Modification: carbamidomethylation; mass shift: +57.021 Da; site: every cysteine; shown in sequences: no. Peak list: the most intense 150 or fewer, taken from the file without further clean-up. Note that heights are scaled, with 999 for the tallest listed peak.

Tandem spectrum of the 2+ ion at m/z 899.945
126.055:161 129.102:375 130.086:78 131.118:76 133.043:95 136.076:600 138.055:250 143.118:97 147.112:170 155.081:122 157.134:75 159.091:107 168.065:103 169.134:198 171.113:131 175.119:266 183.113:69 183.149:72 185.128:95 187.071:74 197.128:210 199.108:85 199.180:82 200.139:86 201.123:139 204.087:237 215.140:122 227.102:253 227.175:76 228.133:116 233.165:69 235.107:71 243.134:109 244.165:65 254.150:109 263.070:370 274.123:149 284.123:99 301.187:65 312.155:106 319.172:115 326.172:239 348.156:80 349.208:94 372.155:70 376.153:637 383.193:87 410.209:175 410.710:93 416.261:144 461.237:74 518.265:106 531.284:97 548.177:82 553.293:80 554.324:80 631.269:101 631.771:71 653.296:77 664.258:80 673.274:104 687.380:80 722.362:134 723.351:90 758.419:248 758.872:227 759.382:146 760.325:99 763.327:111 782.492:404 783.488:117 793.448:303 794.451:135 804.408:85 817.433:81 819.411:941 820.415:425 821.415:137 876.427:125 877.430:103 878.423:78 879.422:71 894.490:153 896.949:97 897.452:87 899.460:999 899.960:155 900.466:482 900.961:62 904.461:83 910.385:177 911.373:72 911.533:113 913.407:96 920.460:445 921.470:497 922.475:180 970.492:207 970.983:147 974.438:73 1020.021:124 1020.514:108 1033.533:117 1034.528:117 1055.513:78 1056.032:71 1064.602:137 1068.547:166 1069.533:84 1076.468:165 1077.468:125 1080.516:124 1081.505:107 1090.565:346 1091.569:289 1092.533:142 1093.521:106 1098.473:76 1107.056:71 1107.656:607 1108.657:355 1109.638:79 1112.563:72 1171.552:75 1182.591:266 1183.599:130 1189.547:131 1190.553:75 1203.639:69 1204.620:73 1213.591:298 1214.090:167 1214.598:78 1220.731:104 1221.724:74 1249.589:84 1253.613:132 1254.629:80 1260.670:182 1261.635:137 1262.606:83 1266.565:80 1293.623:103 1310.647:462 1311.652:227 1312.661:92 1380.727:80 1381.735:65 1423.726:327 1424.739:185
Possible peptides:
1. M[Oxidation]DILGANFYGAVDQIR: 0.99
Formula: C79H123N21O25S; Intensity explained: 23%; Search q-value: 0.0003
Peak identities: 376.153 [b3+], 136.076 [immonium Y], 921.470 [y8+], 1310.647 [y12+], 263.070 [b2+], 1423.726 [y13+], 175.119 [y1+], 1182.591 [y10+], 758.419 [y7+], 1311.652 [y12+ isotope], 1424.739 [y13+ isotope], 922.475 [y8+ isotope], 1068.547 [y9+], 416.261 [y3+], 1253.613 [y11+], 1183.599 [y10+ isotope], 228.133 [int GAV], 312.155 [b3-CH4SO+], 1293.623 [y12-NH3+], 531.284 [y4+], 1312.661 [y12+ 2nd isotope], 904.461 [y8-NH3+], 348.156 [a3+], 461.237 [y8++]

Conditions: Protease: trypsin.